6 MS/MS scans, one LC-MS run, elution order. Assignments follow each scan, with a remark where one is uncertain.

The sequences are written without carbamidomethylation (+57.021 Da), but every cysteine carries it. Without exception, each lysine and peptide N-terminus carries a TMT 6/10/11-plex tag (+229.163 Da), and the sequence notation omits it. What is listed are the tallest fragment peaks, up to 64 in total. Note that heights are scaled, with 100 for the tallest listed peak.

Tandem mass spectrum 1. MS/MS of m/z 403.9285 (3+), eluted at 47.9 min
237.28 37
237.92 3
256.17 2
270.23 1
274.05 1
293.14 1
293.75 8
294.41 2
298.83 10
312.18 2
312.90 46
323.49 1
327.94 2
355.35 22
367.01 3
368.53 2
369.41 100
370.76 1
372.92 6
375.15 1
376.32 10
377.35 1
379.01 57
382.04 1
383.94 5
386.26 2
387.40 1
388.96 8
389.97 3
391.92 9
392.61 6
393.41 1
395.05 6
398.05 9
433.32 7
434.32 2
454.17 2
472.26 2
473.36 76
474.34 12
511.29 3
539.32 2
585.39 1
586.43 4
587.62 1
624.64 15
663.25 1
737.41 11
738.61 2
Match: SHGLLPK
Estimated confidence: confident, 98%
Close rivals: none close
Share of listed intensity explained: 76%
Peak assignments: 237.28 is y2++, 256.17 is b3++, 293.75 is y3++, 298.83 is y6+++, 312.90 is b4++, 369.41 is b5++, 376.32 is y1, 377.35 is y1 M+1, 379.01 is y5++, 398.05 is precursor-H2O+++, 473.36 is y2, 474.34 is y2 M+1, 511.29 is b3, 586.43 is y3, 587.62 is y3 M+1, 737.41 is b5, 738.61 is b5 M+1

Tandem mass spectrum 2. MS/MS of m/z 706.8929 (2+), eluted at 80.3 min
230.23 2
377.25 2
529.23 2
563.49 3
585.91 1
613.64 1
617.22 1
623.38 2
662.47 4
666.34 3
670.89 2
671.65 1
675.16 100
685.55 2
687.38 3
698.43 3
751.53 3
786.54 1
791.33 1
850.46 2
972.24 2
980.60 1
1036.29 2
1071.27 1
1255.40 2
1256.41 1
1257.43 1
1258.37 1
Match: FWVGNM[Oxidation]GK
Estimated confidence: fairly confident, 90%
Close rivals: none close
Share of listed intensity explained: 5%
Peak assignments: 662.47 is b3, 751.53 is y5

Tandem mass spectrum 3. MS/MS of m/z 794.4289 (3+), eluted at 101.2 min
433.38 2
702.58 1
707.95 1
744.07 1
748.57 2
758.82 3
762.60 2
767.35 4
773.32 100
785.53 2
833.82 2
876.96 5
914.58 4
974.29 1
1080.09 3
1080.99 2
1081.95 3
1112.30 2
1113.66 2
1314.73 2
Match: SGTGIAAM[Oxidation]SVMRPEQIMK
Estimated confidence: doubtful, 30%
Close rivals: SGTGIAAMSVM[Oxidation]RPEQIMK, doubtful, 25%; none of these, tentative, 45%
Localization is not certain.
Peak assignments, assuming the first: 1113.66 is y7-NH3

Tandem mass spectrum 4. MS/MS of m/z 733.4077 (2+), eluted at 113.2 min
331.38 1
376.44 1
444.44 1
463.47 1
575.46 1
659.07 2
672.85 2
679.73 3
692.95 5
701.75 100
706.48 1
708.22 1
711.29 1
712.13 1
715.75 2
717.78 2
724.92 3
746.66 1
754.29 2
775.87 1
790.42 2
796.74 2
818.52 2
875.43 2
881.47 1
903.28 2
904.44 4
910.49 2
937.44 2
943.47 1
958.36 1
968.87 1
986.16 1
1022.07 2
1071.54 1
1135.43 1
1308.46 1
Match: TLMNTIM[Oxidation]QLR
Estimated confidence: fairly confident, 90%
Close rivals: none close
Share of listed intensity explained: 3%
Peak assignments: 790.42 is b5, 903.28 is b6

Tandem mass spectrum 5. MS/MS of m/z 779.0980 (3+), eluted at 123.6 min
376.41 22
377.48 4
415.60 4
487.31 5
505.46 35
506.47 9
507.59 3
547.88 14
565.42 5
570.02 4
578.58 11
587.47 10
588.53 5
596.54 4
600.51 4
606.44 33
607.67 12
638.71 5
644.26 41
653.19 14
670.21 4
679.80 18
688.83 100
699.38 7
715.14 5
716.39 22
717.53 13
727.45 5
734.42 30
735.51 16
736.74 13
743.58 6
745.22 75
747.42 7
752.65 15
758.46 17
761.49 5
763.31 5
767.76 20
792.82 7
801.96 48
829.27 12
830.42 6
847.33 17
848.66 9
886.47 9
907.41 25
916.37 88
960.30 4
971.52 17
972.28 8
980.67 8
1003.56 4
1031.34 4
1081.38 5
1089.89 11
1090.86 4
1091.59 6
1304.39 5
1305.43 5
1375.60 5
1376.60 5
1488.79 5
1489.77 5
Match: EQLDSSNSTIAILQTEK
Estimated confidence: confident, 99%
Close rivals: none close
Share of listed intensity explained: 64%
Peak assignments: 376.41 is y1, 377.48 is y1 M+1, 505.46 is y2, 506.47 is y2 M+1, 587.47 is b9-H2O++, 596.54 is b9++, 600.51 is b3, 606.44 is y3, 644.26 is b10-H2O++, 653.19 is b10++, 688.83 is b11++, 716.39 is y4-H2O, 717.53 is y4-H2O M+1, 734.42 is y4, 735.51 is y4 M+1, 745.22 is b12++, 758.46 is y12-H2O++, 767.76 is y12++, 847.33 is y5, 916.37 is b15++, 971.52 is b16-H2O++, 1003.56 is b7, 1375.60 is b11, 1376.60 is b11 M+1, 1488.79 is b12

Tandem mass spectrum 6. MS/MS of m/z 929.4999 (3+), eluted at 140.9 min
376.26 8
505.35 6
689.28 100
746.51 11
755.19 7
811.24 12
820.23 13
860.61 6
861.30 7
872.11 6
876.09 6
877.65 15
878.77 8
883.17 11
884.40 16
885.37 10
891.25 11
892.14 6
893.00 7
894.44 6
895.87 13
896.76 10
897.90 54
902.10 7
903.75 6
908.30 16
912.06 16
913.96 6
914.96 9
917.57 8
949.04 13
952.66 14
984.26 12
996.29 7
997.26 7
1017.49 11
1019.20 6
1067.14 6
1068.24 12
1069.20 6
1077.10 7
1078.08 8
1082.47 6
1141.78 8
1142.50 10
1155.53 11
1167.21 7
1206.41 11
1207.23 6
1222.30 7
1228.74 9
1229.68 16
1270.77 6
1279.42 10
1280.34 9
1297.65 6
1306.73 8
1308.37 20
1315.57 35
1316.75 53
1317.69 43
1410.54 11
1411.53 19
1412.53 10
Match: TFFEELAVEDKQAGEEEK
Estimated confidence: confident, 99%
Close rivals: none close
Share of listed intensity explained: 38%
Peak assignments: 376.26 is y1, 505.35 is y2, 689.28 is y8++, 746.51 is y9++, 811.24 is y10++, 820.23 is y5, 860.61 is y11++, 883.17 is b5, 884.40 is b11++, 891.25 is y6, 892.14 is y6 M+1, 895.87 is y12++, 952.66 is y13++, 984.26 is b13++, 996.29 is b6, 1017.49 is y14++, 1019.20 is y7, 1077.10 is b15++, 1141.78 is b16++, 1155.53 is y16++, 1206.41 is b17++, 1228.74 is y17++, 1410.54 is b10

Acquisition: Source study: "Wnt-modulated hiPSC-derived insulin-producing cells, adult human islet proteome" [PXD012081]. Organism(s): Homo sapiens. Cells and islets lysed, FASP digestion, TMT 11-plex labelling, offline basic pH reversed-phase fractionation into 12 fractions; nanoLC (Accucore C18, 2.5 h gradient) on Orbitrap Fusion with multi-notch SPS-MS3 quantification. Sample details: run type: fraction series; material: hiPSC-derived pancreatic endocrine cells and adult pancreatic islets (mixed in TMT pool); extract: basic pH reversed-phase peptide fraction. Enzyme used for proteolysis: trypsin. The spectra come from Orbitrap Fusion, and fragmentation was by CID. Low-resolution MS/MS; allow 0.5 m/z on fragment masses.